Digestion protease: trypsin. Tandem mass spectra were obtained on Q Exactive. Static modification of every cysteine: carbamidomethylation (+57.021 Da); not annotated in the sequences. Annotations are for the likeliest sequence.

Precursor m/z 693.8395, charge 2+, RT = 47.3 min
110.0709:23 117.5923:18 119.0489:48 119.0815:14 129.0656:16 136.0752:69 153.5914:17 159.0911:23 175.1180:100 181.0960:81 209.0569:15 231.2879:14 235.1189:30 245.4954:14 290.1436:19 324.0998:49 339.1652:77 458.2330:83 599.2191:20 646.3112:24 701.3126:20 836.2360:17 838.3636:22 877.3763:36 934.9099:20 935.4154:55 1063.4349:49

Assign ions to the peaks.
110.0709 immonium H, 175.1180 y1, 235.1189 internal PH, 290.1436 y2, 339.1652 b3, 458.2330 y4, 701.3126 y6, 838.3636 y7, 935.4154 y8

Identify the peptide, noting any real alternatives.
[-17.0265]-QLNLPHQDPADR
ID confidence: 99%

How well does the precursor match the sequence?
The theoretical value, m/z 693.8417, yields a relative error of -3.1 ppm.